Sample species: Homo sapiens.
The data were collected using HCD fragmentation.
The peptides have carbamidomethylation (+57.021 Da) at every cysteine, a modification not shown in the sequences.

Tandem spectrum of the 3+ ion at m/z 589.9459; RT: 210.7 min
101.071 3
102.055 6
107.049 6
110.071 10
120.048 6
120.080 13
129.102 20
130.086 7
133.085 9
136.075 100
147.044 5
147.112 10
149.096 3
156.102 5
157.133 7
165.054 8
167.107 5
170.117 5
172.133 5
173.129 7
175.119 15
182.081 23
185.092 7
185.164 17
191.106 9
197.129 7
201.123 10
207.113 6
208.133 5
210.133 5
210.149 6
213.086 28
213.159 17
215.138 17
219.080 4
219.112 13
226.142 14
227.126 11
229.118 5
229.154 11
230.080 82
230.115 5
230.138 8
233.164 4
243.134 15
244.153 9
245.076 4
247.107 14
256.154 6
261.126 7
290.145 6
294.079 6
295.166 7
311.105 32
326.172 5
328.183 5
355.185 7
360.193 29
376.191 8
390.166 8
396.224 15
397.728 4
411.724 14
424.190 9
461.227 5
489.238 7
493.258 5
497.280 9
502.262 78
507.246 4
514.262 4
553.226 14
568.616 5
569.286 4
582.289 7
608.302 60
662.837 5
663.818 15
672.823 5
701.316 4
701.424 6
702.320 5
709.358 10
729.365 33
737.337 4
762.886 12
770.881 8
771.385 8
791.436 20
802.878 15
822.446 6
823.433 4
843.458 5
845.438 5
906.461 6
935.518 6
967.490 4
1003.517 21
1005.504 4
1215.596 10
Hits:
1) YM(ox)LEPDPDKRPDIY (confidence 0.99)
Modified residues: oxidation on M2 | Monoisotopic mass: 1766.8185 Da | Precursor mass error: -1.5 ppm | Bond coverage: 10 of 13 | Neutral mass: 1766.816 Da | Order not shown by the fragments: P5-D6, K9-R10, P11-D12
Peak identities: 182.08 -> y(1) +Y, 295.17 -> y(2) +I, 507.25 -> y(4) +PD, 791.44 -> y(6) +KR, 396.22 -> y(6)^2, 906.46 -> y(7) +D, 1003.52 -> y(8) +P, 502.26 -> y(8)^2, 1215.60 -> y(10) +PD, 608.30 -> y(10)^2, 672.82 -> y(11)^2 +E, 729.37 -> y(12)^2 +L, 802.88 -> y(13)^2 +M(ox), 311.11 -> b(2) +YM(ox), 424.19 -> b(3) +L, 553.23 -> b(4) +E, 737.34 -> b(12)^2, 489.24 -> y(4)-H2O, 493.26 -> y(8)-H2O^2, 663.82 -> y(11)-H2O^2, 770.88 -> y(13)-CH4SO^2, 247.11 -> b(2)-CH4SO, 360.19 -> b(3)-CH4SO, 701.32 -> b(6)-CH4SO, 568.62 -> prec-CH4SO^3, 185.09 -> PD-CO internal, 201.12 -> DI-CO internal, 213.09 -> PD internal, 215.14 -> LE-CO internal, 229.12 -> DI internal, 243.13 -> LE internal, 261.13 -> M(ox)L internal, 326.17 -> PDI internal, 390.17 -> M(ox)LE internal, 497.28 -> PDKR internal, 709.36 -> PDPDKR internal, 102.06 -> imm. E, 136.08 -> imm. Y, 771.39 -> y(13)-CH4SO^2 isotope